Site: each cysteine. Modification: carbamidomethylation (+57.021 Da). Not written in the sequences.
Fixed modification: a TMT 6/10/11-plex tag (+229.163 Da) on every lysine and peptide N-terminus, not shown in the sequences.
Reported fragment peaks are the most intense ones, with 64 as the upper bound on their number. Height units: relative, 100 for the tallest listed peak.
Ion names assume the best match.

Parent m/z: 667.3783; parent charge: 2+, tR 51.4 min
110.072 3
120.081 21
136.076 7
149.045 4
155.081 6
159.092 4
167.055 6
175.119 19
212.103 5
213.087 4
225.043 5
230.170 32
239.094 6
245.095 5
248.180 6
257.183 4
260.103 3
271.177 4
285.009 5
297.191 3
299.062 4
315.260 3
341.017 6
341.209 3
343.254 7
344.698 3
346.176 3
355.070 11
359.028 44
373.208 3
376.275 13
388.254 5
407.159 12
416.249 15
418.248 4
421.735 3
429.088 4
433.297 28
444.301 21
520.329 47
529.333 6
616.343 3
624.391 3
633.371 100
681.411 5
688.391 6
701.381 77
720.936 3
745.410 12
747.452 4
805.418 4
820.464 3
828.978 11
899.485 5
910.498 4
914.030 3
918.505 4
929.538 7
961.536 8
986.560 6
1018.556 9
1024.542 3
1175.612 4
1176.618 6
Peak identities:
120.081	imm F
159.092	imm W
175.119	y1
230.170	intact tag
271.177	y2-NH3
346.176	int(PFT)
388.254	a1
416.249	b1
529.333	b2
616.343	y5-NH3
633.371	y5
701.381	b4
805.418	y7
918.505	y8
Shortlist:
- WIGDPFTLR: fairly confident, 95%
Modifications: only the fixed ones; Chemical formula: C61[13C]4H97N14[15N]O15; Calculated mass: 1332.7393 Da; Mass error: +2.0 ppm; Matched intensity: 43%; Precursor neutral mass: 1332.742 Da

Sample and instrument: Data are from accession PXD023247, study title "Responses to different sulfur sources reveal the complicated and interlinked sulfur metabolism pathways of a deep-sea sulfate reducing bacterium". The sample derives from Oceanidesulfovibrio marinus. The sample: run type: fraction series; strain: CS1; material: cells. Proteins were cut into peptides with trypsin. The spectra come from Q Exactive Plus, and fragmentation was by HCD.